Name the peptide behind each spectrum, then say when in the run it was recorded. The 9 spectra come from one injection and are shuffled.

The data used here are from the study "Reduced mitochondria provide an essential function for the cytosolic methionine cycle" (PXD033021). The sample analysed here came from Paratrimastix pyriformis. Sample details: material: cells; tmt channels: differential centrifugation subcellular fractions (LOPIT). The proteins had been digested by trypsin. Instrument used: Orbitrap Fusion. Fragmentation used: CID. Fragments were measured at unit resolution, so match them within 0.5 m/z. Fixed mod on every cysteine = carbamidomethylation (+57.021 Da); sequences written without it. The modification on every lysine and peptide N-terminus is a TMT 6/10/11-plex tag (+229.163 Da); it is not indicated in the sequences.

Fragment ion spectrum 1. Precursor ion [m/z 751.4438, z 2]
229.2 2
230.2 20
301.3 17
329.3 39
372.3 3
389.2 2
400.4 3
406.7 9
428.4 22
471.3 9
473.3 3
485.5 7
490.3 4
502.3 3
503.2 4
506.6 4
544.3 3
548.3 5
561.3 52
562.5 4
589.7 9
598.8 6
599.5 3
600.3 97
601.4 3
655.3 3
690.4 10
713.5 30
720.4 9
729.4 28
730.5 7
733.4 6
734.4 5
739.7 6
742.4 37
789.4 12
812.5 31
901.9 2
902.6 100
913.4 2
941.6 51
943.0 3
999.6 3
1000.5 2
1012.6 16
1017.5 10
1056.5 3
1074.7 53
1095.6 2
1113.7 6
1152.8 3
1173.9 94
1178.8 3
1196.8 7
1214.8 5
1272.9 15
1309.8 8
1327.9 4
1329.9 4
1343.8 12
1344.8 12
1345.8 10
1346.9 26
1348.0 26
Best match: VVGDLVEATTLR, probability 99%
Ions assigned:
301.3  a1
329.3  b1
372.3  y3-NH3
389.2  y3
400.4  a2
428.4  b2
473.3  y4-NH3
485.5  b3
490.3  y4
544.3  y5-NH3
561.3  y5
600.3  b4
601.4  b4 iso1
690.4  y6
713.5  b5
742.4  p-H2O++
789.4  y7
812.5  b6
902.6  y8
941.6  b7
999.6  y9-H2O
1012.6  b8
1017.5  y9
1056.5  y10-H2O
1074.7  y10
1095.6  b9-H2O
1113.7  b9
1173.9  y11
1196.8  b10-H2O
1214.8  b10
1309.8  b11-H2O
1327.9  b11
RT (min): 117.6

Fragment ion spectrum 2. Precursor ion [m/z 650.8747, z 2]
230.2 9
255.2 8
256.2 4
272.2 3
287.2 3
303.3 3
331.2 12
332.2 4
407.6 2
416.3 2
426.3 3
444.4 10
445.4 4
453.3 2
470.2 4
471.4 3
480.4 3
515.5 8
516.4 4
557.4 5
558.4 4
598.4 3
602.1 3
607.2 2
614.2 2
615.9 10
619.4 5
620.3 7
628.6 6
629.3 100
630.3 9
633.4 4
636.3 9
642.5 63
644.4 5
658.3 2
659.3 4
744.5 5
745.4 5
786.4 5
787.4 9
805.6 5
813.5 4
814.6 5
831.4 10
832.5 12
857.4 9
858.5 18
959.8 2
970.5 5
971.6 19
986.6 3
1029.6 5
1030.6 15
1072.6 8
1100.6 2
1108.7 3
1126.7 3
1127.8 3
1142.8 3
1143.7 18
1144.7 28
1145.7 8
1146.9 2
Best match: TIAQTSPTPR, probability 99%
Ions assigned:
255.2  y2-NH3
272.2  y2
303.3  a1
331.2  b1
416.3  a2
426.3  b2-H2O
444.4  b2
445.4  b2 iso1
453.3  y4-NH3
470.2  y4
515.5  b3
557.4  y5
658.3  y6
744.5  b5
786.4  y7
813.5  b6-H2O
831.4  b6
857.4  y8
970.5  y9
1029.6  b8
1108.7  b9-H2O
1126.7  b9
RT (min): 50.1

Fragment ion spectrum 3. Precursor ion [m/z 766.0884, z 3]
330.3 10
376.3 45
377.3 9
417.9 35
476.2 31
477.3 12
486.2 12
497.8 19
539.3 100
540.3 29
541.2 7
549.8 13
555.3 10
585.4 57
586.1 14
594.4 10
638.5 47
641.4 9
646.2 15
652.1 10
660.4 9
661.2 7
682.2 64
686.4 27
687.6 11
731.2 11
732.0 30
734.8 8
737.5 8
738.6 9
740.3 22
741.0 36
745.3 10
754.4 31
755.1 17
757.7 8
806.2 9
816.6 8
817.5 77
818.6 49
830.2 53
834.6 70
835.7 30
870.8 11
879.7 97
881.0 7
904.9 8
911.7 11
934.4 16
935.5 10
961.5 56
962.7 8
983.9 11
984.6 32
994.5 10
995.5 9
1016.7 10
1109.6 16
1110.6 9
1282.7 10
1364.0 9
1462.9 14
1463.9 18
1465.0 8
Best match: FVPIMPTTADCPVVYK, probability 99%
Ions assigned:
376.3  y1
417.9  y5++
476.2  b2
477.3  b2 iso1
497.8  y6++
539.3  y2
540.3  y2 iso1
549.8  b8-H2O++
555.3  y7++ or b3-H2O
585.4  b9-H2O++
594.4  b9++
638.5  y3
641.4  y9++
652.1  b10++
686.4  b4
687.6  b4 iso1
732.0  b11++
737.5  y4
740.3  y11++
806.2  y12++
816.6  y5-H2O
817.5  b5
818.6  b5 iso1
830.2  b13++
834.6  y5
835.7  y5 iso1
879.7  b14++
961.5  b15++
994.5  y6
1109.6  y7
1110.6  y7 iso1
1462.9  b11
RT (min): 137.8

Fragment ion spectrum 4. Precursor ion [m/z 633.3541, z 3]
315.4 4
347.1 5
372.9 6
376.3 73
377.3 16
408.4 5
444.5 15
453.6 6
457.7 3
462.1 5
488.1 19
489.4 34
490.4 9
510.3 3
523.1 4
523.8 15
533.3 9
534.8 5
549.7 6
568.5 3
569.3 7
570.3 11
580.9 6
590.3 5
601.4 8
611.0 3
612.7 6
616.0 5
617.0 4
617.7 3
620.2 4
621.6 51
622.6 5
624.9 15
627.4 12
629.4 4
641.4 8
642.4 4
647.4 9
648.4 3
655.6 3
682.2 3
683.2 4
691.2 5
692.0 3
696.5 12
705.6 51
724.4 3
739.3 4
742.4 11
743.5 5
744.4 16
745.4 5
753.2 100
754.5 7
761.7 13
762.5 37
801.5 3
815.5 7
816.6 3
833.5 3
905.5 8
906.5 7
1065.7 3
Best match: NLIATYCADGTIK, probability 99%
Ions assigned:
376.3  y1
377.3  y1 iso1
444.5  b6-H2O++
489.4  y2
490.4  y2 iso1
533.3  b7++
590.3  y3
627.4  p-H2O+++
641.4  b4
642.4  b4 iso1
647.4  y4
648.4  y4 iso1
696.5  b11-H2O++
705.6  b11++
724.4  b5-H2O
742.4  b5
743.5  b5 iso1
744.4  y5-H2O
753.2  b12-H2O++
761.7  b12++
762.5  y5
815.5  y6-H2O
816.6  y6-H2O iso1
833.5  y6
905.5  b6
1065.7  b7
RT (min): 104.0

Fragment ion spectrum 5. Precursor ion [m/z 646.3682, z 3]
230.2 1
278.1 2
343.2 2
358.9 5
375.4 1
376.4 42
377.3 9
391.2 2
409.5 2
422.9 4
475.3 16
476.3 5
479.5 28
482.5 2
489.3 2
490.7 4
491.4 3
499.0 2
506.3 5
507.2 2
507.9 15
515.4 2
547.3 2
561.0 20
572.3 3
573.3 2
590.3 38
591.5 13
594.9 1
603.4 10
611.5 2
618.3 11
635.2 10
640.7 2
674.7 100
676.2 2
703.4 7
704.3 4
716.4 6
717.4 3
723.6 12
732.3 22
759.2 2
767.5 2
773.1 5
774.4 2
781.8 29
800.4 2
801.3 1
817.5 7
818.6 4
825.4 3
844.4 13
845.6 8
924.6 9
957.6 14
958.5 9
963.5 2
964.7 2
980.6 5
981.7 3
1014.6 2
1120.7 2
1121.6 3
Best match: GQGMIQIYNLDVK, probability 99%
Ions assigned:
376.4  y1
377.3  y1 iso1
422.9  b6++
475.3  y2
476.3  y2 iso1
479.5  b7++
490.7  y6++
547.3  y7++
561.0  b8++
572.3  y3-H2O
590.3  y3
591.5  y3 iso1
603.4  b4
674.7  b10++
703.4  y4
716.4  b5
717.4  b5 iso1
732.3  b11++
781.8  b12++
817.5  y5
818.6  y5 iso1
844.4  b6
845.6  b6 iso1
957.6  b7
958.5  b7 iso1
963.5  y6-NH3
964.7  y6-NH3 iso1
980.6  y6
981.7  y6 iso1
1120.7  b8
RT (min): 119.8

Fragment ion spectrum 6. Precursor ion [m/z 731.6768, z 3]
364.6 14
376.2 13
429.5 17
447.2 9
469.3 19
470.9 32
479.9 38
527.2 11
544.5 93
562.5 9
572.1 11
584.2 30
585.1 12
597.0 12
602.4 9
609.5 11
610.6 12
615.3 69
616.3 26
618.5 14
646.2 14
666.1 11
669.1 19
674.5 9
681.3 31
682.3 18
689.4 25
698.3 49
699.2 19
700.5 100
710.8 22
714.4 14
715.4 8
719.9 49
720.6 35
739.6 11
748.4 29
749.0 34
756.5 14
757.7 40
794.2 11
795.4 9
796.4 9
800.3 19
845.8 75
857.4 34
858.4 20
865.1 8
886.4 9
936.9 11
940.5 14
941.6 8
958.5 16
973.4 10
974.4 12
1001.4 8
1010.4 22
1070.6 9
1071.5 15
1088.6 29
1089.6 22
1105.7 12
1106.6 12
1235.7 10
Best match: DQAAIETFDQFNDFM[+15.9949]R, probability 99%
Ions assigned:
469.3  y3
479.9  b7++
584.2  y4
585.1  y4 iso1
615.3  b4
616.3  b4 iso1
618.5  y9++
666.1  b10-H2O++
669.1  y10++
698.3  y5
699.2  y5 iso1
739.6  b11-H2O++
748.4  b11++
857.4  b6
858.4  b6 iso1
936.9  b14++
940.5  b7-H2O
941.6  b7-H2O iso1
958.5  b7
973.4  y7
1010.4  b15++
1088.6  y8
1089.6  y8 iso1
1105.7  b8
1235.7  y9
RT (min): 124.8

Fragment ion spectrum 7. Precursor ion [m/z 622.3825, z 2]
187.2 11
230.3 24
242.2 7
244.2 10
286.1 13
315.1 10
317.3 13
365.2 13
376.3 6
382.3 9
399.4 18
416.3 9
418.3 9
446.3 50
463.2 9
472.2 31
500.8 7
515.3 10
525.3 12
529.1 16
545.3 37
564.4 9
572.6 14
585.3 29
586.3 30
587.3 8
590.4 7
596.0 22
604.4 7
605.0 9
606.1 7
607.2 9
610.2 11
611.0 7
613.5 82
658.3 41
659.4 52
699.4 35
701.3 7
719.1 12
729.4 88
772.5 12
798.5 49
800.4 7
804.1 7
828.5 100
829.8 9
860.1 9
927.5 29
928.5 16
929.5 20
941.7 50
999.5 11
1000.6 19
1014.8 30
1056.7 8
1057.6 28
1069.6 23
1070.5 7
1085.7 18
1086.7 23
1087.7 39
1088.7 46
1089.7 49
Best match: SEVLAVLQR, probability 99%
Ions assigned:
286.1  y2-NH3
317.3  b1
416.3  y3
418.3  a2
446.3  b2
515.3  y4
545.3  b3
586.3  y5
587.3  y5 iso1
613.5  p-H2O++
658.3  b4
699.4  y6
729.4  b5
798.5  y7
828.5  b6
927.5  y8
928.5  y8 iso1
941.7  b7
1069.6  b8
1070.5  b8 iso1
RT (min): 99.2

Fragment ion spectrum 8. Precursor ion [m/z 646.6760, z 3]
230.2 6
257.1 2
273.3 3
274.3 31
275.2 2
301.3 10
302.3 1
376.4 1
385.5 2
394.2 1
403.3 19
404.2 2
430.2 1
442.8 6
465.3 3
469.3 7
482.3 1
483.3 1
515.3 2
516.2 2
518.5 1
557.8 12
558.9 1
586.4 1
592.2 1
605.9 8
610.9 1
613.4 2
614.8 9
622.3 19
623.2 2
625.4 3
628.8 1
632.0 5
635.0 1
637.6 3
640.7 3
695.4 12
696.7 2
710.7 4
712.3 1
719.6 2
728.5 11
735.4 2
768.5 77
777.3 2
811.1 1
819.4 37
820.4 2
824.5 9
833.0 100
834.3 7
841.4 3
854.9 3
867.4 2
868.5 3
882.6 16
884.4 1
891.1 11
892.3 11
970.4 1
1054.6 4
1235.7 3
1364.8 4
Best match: APAPEETERPIDEVR, probability 99%
Ions assigned:
273.3  a1
274.3  y2
301.3  b1
403.3  y3
404.2  y3 iso1
442.8  y7++
469.3  b3
557.8  y9++
605.9  b9++
622.3  y10++
640.7  p-H2O+++
695.4  b5
728.5  y6
768.5  b12++
819.4  y14++
824.5  b6
833.0  b13++
882.6  b14++
1054.6  b8
RT (min): 63.6

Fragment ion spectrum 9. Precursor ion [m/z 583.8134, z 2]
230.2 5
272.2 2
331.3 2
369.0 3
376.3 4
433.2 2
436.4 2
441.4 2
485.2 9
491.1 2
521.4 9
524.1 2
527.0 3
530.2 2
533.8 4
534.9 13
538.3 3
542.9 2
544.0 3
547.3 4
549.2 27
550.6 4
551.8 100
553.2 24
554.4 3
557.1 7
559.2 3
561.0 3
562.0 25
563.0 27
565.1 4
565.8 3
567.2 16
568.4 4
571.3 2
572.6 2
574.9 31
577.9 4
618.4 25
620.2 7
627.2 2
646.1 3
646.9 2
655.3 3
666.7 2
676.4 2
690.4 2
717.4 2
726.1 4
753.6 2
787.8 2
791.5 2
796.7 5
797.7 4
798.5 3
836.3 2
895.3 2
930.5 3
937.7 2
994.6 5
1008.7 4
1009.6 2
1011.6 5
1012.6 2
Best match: TAFPAM[+15.9949]QR, probability 90%
Ions assigned:
331.3  b1
521.4  y4 or a3
549.2  b3
574.9  p-H2O++
618.4  y5
717.4  b5
RT (min): 64.0